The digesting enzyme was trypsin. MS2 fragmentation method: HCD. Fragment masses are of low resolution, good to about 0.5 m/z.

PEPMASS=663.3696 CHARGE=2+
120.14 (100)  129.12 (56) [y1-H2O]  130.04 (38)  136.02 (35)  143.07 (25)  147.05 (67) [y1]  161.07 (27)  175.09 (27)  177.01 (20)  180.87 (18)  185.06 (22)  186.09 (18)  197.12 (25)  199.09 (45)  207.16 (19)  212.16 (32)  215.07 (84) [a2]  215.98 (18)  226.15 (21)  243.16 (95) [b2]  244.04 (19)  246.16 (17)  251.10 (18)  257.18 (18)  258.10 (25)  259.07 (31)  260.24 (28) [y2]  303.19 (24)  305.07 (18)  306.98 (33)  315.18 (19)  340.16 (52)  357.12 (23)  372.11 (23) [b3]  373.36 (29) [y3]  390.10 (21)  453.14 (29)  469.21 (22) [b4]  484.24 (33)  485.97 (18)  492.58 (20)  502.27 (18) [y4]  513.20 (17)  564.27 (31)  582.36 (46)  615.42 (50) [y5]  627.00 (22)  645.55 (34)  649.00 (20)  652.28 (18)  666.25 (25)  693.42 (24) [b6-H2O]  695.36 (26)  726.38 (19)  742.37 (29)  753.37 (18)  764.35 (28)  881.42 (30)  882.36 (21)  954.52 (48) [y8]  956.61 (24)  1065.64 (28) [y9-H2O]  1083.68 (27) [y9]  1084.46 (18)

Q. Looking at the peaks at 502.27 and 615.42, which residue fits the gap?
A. The gap comes to 113.15. The residue that fits is leucine or isoleucine (L/I), residue mass 113.08.

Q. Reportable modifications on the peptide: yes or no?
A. None.

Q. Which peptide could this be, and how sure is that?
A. LEEPNQLEILK
Confidence in the match: near certain